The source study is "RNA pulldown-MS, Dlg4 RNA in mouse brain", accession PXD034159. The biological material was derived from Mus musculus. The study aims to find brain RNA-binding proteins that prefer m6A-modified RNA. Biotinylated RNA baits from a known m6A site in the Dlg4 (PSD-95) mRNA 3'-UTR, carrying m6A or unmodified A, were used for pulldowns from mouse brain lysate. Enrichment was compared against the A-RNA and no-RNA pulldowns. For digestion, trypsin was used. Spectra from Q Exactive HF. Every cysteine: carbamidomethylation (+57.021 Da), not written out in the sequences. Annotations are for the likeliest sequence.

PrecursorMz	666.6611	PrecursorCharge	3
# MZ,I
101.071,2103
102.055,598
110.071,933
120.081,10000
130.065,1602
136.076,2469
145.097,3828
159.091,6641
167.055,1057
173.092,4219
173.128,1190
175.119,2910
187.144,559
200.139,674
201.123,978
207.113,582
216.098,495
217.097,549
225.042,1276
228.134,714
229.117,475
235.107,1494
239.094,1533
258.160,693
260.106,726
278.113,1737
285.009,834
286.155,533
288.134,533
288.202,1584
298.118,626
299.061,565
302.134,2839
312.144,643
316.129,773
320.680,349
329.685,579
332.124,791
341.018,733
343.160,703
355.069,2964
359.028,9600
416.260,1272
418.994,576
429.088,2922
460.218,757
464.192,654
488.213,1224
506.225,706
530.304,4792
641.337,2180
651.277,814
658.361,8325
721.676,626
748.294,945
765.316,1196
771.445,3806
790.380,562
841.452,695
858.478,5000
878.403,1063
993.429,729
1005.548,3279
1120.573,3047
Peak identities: Imm-Q = 101.071, Imm-E = 102.055, Imm-F = 120.081, Imm-Y = 136.076, a2 = 145.097, Imm-W = 159.091, b2 = 173.092, int. SL-CO = 173.128, y1 = 175.119, int. NI-CO = 200.139, int. SL = 201.123, int. FS-CO = 207.113, int. FS-H2O = 217.097, int. NI = 228.134, int. ID = 229.117, int. FS = 235.107, int. YN = 278.113, int. EW-CO = 288.134, y2 = 288.202, int. EW-H2O = 298.118, b3 = 302.134, int. EW = 316.129, y5^2 = 329.685, int. NID = 343.160, y3 = 416.260, a4 = 460.218, int. WYN = 464.192, b4 = 488.213, int. YNID = 506.225, y4 = 530.304, y5-NH3 = 641.337, b5 = 651.277, y5 = 658.361, b6-NH3 = 748.294, b6 = 765.316, y6 = 771.445, y7-NH3 = 841.452, y7 = 858.478, b7 = 878.403, b8 = 993.429, y8 = 1005.548, y9 = 1120.573
Proposed sequence: TAEWYNIDFSLQNQLR (99%)
PTMs: none; Matched intensity: 74%; Bonds covered: 14 of 15; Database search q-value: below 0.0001; Precursor neutral mass: 1996.961 Da